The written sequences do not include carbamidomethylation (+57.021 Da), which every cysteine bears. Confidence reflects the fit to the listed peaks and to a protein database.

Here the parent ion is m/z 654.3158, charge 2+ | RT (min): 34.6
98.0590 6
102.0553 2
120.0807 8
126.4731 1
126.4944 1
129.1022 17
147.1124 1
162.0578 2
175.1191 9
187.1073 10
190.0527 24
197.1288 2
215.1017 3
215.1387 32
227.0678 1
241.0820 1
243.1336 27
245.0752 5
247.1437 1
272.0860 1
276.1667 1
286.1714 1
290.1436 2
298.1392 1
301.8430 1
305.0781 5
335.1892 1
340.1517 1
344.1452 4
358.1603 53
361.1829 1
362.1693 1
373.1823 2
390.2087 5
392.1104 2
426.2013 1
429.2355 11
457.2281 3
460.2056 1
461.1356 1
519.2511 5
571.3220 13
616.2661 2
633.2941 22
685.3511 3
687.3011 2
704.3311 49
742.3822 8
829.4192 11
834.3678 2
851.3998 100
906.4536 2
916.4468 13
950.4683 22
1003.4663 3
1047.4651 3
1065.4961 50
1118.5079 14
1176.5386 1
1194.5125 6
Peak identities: 851.3998 is y7, 358.1603 is b3, 1065.4961 is y9, 704.3311 is y6, 215.1387 is a2, 243.1336 is b2, 633.2941 is y5, 950.4683 is y8, 429.2355 is a4, 187.1073 is internal DV-CO, 175.1191 is y1, 120.0807 is imm F, 390.2087 is y3, 519.2511 is y4, 245.0752 is internal ED, 344.1452 is internal EDV, 457.2281 is b4, 215.1017 is internal DV, 102.0553 is imm E, 834.3678 is y7-NH3, 687.3011 is y6-NH3, 373.1823 is y3-NH3, 616.2661 is y5-NH3, 247.1437 is internal VF, 227.0678 is internal ED-H2O, 426.2013 is y7(2+), 362.1693 is internal DVF, 340.1517 is b3-H2O, 276.1667 is y2
Assignment: LEDVFANENTR
Reliability: 99%
Mods: none
Chemical formula: C55H86N16O21
Monoisotopic mass: 1306.6153 Da
Matched intensity: 74%
Bonds covered: 9 of 10
Protein: DUF7624 domain-containing protein (SMACR_05755, A0A8S8ZPN6)
Residues: 207-217
Taxon: Sordaria macrospora
Order taken from the database: L1-E2

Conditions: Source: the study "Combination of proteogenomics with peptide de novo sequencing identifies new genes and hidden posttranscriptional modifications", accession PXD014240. The sample is from Sordaria macrospora. Sample conditions: strain: R19027 (wild type); genotype: wild type; genome: PRJNA391581; material: mycelium; time: 7 days; medium: BMM liquid medium; method: trypsin digestion, pH 8. Enzyme used for proteolysis: trypsin.